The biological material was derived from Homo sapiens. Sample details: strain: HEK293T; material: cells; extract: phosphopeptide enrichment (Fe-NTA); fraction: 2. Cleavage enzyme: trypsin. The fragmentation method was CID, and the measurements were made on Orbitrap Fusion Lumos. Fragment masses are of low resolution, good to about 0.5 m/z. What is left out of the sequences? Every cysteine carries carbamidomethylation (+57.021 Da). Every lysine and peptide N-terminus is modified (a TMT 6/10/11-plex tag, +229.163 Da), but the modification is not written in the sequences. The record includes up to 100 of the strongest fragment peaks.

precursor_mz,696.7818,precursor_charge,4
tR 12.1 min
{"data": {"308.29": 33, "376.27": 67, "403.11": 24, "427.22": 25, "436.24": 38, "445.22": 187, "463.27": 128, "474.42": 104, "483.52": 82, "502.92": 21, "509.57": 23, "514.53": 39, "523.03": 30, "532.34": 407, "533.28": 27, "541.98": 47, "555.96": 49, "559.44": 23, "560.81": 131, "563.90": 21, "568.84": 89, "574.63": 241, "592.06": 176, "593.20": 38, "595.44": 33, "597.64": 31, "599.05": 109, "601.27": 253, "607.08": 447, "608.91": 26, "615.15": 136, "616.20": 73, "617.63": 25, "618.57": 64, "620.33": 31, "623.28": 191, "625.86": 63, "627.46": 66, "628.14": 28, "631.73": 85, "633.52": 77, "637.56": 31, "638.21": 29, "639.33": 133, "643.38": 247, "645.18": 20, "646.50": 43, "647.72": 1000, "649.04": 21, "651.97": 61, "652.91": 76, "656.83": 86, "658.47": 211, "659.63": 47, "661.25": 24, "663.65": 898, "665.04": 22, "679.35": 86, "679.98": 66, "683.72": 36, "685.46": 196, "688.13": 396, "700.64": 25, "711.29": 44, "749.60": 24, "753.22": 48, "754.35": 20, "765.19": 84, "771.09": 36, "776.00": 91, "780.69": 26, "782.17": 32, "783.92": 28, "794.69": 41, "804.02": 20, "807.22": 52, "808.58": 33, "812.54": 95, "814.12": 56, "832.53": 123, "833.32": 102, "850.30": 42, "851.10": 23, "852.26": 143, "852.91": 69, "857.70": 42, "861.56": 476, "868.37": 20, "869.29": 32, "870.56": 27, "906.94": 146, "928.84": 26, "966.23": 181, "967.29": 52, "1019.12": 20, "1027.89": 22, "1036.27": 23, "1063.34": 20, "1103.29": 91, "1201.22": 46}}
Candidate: RTEARS[Phospho]S[Phospho]DEENGPPSS[Phospho]PDLDR (prob. 50%) or RT[Phospho]EARS[Phospho]SDEENGPPSS[Phospho]PDLDR (prob. 20%) or RT[Phospho]EARSS[Phospho]DEENGPPSS[Phospho]PDLDR (prob. 20%)
Protein: Proline-rich AKT1 substrate 1 (AKT1S1, Q96B36) | Location: 197-217 | Taxon: Homo sapiens
Peaks accounted for (first sequence):
ion	m/z
y3	403.11
y9-H3PO4²⁺ or y8²⁺	483.52
y9²⁺	532.34
y10²⁺	560.81
y11-H3PO4²⁺ or b12-H2O³⁺	568.84
b12³⁺ or b13-H3PO4³⁺	574.63
b13³⁺	607.08
y5	615.15
b14³⁺	639.33
y6-NH3	765.19
b10²⁺	776.00
y6	782.17
b11-H3PO4²⁺	783.92
b12-H3PO4²⁺	812.54
y7-NH3 or b12-H2O²⁺	852.26
b12²⁺	861.56
y8-H3PO4	868.37
y7	869.29
y8	966.23
y8 M+1	967.29
y9	1063.34